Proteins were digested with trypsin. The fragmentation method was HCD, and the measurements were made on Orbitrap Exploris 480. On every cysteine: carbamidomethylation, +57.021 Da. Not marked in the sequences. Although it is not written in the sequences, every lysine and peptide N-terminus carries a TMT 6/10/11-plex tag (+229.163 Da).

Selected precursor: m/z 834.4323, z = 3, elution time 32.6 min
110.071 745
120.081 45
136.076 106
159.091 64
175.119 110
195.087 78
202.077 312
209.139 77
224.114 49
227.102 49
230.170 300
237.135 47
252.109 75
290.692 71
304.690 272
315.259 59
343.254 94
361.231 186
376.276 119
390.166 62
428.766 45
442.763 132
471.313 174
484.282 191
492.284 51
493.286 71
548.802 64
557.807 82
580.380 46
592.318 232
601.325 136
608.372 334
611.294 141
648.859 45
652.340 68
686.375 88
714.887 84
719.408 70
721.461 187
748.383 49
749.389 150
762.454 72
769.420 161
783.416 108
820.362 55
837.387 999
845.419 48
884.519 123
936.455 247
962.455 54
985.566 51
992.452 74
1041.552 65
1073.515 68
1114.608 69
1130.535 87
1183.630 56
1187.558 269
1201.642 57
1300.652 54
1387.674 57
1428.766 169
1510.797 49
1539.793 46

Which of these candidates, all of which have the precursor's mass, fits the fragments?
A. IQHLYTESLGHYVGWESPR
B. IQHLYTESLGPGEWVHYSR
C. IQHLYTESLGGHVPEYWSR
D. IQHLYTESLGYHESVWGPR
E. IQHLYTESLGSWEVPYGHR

C, sequence IQHLYTESLGGHVPEYWSR. The b and y ion matches total 20 for A, 20 for B, 27 for C, 20 for D and 20 for E.

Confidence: confident, 99%
Marked peaks:
110.071,H immonium
136.076,Y immonium
159.091,W immonium
175.119,y1
195.087,internal-GH
209.139,internal-HV-CO
227.102,internal-PE
230.170,tag ion
237.135,internal-HV
252.109,internal-GGH
304.690,b3++
315.259,a1
343.254,b1
361.231,b4++
390.166,internal-PEY
442.763,b5++
471.313,b2
484.282,b6-H2O++
493.286,b6++
548.802,b7-H2O++
557.807,b7++
580.380,a3
592.318,b8-H2O++
601.325,b8++
608.372,b3
611.294,y4
648.859,b9-H2O++
686.375,b10++
714.887,b11++
721.461,b4
783.416,b12++
820.362,y6-NH3
837.387,y6
884.519,b5
936.455,y7
985.566,b6
1073.515,y8
1114.608,b7
1130.535,y9
1183.630,b8-H2O
1187.558,y10
1201.642,b8
1300.652,y11
1387.674,y12
1428.766,b11